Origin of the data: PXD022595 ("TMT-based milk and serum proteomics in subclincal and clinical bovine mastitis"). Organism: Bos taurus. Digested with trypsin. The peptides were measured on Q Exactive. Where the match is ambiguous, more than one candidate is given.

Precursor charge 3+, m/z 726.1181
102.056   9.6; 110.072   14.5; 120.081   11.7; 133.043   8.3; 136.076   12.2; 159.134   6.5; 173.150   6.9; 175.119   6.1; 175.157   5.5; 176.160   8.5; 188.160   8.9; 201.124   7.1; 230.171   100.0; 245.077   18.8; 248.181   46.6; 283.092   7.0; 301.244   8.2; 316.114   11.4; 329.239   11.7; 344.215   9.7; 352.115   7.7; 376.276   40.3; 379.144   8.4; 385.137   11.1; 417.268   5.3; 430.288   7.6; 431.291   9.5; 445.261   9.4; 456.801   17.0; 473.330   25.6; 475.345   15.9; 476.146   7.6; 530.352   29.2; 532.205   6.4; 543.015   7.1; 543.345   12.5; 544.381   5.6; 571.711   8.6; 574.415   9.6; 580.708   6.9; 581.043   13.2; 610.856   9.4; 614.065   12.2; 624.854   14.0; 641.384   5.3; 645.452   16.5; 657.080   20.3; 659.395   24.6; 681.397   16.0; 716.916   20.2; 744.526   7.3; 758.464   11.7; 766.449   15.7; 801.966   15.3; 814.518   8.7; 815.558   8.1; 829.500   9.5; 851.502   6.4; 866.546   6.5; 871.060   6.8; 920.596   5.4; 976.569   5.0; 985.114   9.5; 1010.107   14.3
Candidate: [TMT6plex]-NTPEK[TMT6plex]GYLAVAVVK[TMT6plex] [99%]
Modified residues: a TMT 6/10/11-plex tag on the N-terminus, a TMT 6/10/11-plex tag on K5 and a TMT 6/10/11-plex tag on K14
Calculated monoisotopic mass: 2175.3236 Da
Share of listed intensity explained: 40%
Bond coverage: 9 of 13
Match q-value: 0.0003
Protein match: Serotransferrin (TF, Q29443)
Species: Bos taurus
Precursor neutral mass: 2175.332 Da
Stretches of unproven order: P3-Y7
Marked peaks:
102.056   9.6 = imm. E; 110.072   14.5 = ?; 120.081   11.7 = ?; 133.043   8.3 = ?; 136.076   12.2 = imm. Y; 159.134   6.5 = ?; 173.150   6.9 = ?; 175.119   6.1 = ?; 175.157   5.5 = ?; 176.160   8.5 = ?; 188.160   8.9 = ?; 201.124   7.1 = ?; 230.171   100.0 = tag ion; 245.077   18.8 = ?; 248.181   46.6 = ?; 283.092   7.0 = ?; 301.244   8.2 = ?; 316.114   11.4 = ?; 329.239   11.7 = ?; 344.215   9.7 = b1; 352.115   7.7 = ?; 376.276   40.3 = y1; 379.144   8.4 = ?; 385.137   11.1 = ?; 417.268   5.3 = a2; 430.288   7.6 = ?; 431.291   9.5 = ?; 445.261   9.4 = b2; 456.801   17.0 = ?; 473.330   25.6 = ?; 475.345   15.9 = y2; 476.146   7.6 = ?; 530.352   29.2 = ?; 532.205   6.4 = ?; 543.015   7.1 = ?; 543.345   12.5 = ?; 544.381   5.6 = ?; 571.711   8.6 = ?; 574.415   9.6 = y3; 580.708   6.9 = ?; 581.043   13.2 = ?; 610.856   9.4 = ?; 614.065   12.2 = ?; 624.854   14.0 = b7²⁺; 641.384   5.3 = PEK[TMT6plex]G internal; 645.452   16.5 = y4; 657.080   20.3 = ?; 659.395   24.6 = ?; 681.397   16.0 = b8²⁺; 716.916   20.2 = b9²⁺; 744.526   7.3 = y5; 758.464   11.7 = ?; 766.449   15.7 = b10²⁺; 801.966   15.3 = b11²⁺; 814.518   8.7 = ?; 815.558   8.1 = y6; 829.500   9.5 = ?; 851.502   6.4 = b12²⁺; 866.546   6.5 = y12²⁺; 871.060   6.8 = ?; 920.596   5.4 = ?; 976.569   5.0 = ?; 985.114   9.5 = ?; 1010.107   14.3 = ?